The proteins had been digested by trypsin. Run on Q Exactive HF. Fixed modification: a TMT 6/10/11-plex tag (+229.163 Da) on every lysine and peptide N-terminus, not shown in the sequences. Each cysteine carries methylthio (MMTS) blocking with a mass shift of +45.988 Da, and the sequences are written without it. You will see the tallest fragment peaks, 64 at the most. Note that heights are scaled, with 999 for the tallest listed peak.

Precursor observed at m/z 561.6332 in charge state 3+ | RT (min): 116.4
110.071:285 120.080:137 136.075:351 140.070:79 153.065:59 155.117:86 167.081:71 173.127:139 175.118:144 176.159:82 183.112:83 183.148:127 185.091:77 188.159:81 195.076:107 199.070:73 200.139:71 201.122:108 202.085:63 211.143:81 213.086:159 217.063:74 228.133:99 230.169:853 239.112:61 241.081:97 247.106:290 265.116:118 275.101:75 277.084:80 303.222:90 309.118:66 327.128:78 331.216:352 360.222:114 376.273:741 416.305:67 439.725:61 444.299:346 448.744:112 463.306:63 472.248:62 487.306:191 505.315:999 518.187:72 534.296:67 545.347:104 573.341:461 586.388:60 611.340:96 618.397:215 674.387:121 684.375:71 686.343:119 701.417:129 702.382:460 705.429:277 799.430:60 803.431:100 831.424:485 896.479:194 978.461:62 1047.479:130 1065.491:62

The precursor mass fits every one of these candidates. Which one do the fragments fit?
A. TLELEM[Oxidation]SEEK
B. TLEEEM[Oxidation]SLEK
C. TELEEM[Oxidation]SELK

Candidate B: TLEEEM[Oxidation]SLEK. Matched b and y ions stand at 5 for A, 11 for B and 9 for C.

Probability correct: 99%
Ions assigned: {"internal SL-CO": 173.13, "internal SL-H2O": 183.11, "internal SL": 201.12, "tag ion": 230.17, "internal EM[Oxidation]": 277.08, "a1": 303.22, "b1": 331.22, "y1": 376.27, "a2": 416.31, "b2": 444.30, "y2-H2O": 487.31, "y2": 505.32, "a3": 545.35, "b3": 573.34, "y3": 618.40, "a4": 674.39, "b4-H2O": 684.38, "b4": 702.38, "y4": 705.43, "a5": 803.43, "b5": 831.42, "b6": 978.46, "b7-H2O": 1047.48, "b7": 1065.49}